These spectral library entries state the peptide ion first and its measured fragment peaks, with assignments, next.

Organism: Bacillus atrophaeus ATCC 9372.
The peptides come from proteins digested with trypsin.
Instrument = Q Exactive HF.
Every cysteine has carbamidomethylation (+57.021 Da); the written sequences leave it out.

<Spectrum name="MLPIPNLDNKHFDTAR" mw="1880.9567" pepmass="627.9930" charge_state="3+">
<mass_to_charge>172.1148 183.1488 211.1431 212.1028 217.1365 245.0343 245.1304 286.8887 287.7812 325.1852 341.9570 342.1842 347.2026 373.6814 440.2133 446.1697 462.2281 476.5706 608.8058 609.3015 665.8238 666.3273 671.3124 682.3522 705.3520 705.8425 714.3538 746.3586 770.8916 771.3995 778.9642 801.4036 819.4263 819.9251 874.4634 988.4883 1103.5156 1217.5802 1427.6880 1428.6873</mass_to_charge>
<I>14 38 13 9 42 2 9 2 2 3 2 3 12 4 6 2 5 10 7 11 4 6 3 5 4 14 100 17 3 4 2 5 6 7 3 8 7 2 6 7</I>
<assignment>"" "internal LP-CO" "internal LP" "internal PN" "a(2)" "" "b(2)" "" "" "internal IPN" "" "b(3)" "y(3)" "y(6)++" "internal PNLD" "" "y(4)" "" "y(10)++" "y(5)" "y(11)++" "y(11)++ isotope" "" "internal PNLDNK" "y(12)-H2O++" "y(12)-NH3++" "y(12)++" "y(6)" "y(13)++" "y(13)++ isotope" "" "" "y(14)++" "y(14)++ isotope" "y(7)" "y(8)" "y(9)" "" "y(12)" "y(12) isotope"</assignment>
</Spectrum>
Certainty: very strong